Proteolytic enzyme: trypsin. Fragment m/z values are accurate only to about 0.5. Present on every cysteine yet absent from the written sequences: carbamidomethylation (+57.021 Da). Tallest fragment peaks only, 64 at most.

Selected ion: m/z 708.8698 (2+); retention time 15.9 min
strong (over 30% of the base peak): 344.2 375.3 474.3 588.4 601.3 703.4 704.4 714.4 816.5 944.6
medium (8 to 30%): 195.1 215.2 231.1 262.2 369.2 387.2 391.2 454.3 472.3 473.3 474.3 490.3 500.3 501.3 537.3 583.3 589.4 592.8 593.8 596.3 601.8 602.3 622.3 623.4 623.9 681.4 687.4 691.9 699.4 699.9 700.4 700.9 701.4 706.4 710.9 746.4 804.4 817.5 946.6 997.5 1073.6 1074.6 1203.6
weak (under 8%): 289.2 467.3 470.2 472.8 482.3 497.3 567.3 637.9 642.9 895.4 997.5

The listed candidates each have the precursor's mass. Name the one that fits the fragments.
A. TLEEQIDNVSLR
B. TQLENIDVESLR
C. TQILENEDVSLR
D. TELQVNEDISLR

The answer is TLEEQIDNVSLR, option A. Tally of matched b and y ions: 15 for A, 7 for B, 7 for C and 8 for D.

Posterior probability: 99%
Matched peaks: 375.3 y3, 474.3 y4, 588.4 y5, 703.4 y6, 816.5 y7, 944.6 y8, 472.8 y8²⁺, 1073.6 y9, 537.3 y9²⁺, 601.8 y10²⁺, 215.2 b2, 344.2 b3, 473.3 b4, 601.3 b5, 714.4 b6, 583.3 b5-H2O, 699.9 precursor-H2O²⁺, 589.4 y5 iso1, 704.4 y6 iso1, 817.5 y7 iso1